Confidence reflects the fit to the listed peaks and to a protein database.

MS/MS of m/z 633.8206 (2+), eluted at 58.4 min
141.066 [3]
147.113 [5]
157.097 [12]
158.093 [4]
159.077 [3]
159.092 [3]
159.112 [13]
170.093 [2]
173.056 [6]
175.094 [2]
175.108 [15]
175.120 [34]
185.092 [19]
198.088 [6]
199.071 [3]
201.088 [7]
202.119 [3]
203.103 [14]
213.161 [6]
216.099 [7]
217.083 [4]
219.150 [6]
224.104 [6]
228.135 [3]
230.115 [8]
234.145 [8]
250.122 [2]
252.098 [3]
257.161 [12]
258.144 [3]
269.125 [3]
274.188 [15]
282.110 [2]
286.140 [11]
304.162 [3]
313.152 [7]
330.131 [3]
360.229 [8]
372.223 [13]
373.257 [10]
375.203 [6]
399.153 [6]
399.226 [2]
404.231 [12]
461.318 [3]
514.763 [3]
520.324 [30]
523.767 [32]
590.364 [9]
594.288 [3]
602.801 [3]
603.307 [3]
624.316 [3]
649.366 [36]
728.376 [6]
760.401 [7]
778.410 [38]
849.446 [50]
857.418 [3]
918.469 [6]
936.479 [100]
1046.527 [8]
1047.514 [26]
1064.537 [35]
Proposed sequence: TTQSAEEFVVR [99%]
Modifications: none | Theoretical neutral mass: 1265.6252 Da | Error: +1.2 ppm | Matched intensity: 74% | Bond coverage: 9 of 10 | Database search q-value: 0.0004
Peak assignments:
141.066 [3] internal SA-H2O
147.113 [5] unknown
157.097 [12] unknown
158.093 [4] y1-NH3
159.077 [3] internal SA
159.092 [3] unknown
159.112 [13] unknown
170.093 [2] unknown
173.056 [6] unknown
175.094 [2] unknown
175.108 [15] a2
175.120 [34] y1
185.092 [19] b2-H2O
198.088 [6] internal QS-H2O
199.071 [3] unknown
201.088 [7] internal AE
202.119 [3] internal TQ-CO
203.103 [14] b2
213.161 [6] unknown
216.099 [7] internal QS
217.083 [4] unknown
219.150 [6] unknown
224.104 [6] unknown
228.135 [3] unknown
230.115 [8] internal TQ
234.145 [8] unknown
250.122 [2] unknown
252.098 [3] unknown
257.161 [12] y2-NH3
258.144 [3] unknown
269.125 [3] unknown
274.188 [15] y2
282.110 [2] unknown
286.140 [11] unknown
304.162 [3] unknown
313.152 [7] b3-H2O
330.131 [3] internal AEE
360.229 [8] unknown
372.223 [13] unknown
373.257 [10] y3
375.203 [6] unknown
399.153 [6] unknown
399.226 [2] unknown
404.231 [12] unknown
461.318 [3] unknown
514.763 [3] unknown
520.324 [30] y4
523.767 [32] y9-H2O++
590.364 [9] unknown
594.288 [3] unknown
602.801 [3] unknown
603.307 [3] unknown
624.316 [3] unknown
649.366 [36] y5
728.376 [6] unknown
760.401 [7] y6-H2O
778.410 [38] y6
849.446 [50] y7
857.418 [3] unknown
918.469 [6] y8-H2O
936.479 [100] y8
1046.527 [8] y9-H2O
1047.514 [26] y9-NH3
1064.537 [35] y9

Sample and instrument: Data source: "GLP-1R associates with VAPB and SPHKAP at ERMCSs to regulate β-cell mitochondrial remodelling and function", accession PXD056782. Origin (species): Rattus norvegicus. The digest was prepared with trypsin. The fragmentation method was HCD, and the measurements were made on Q Exactive.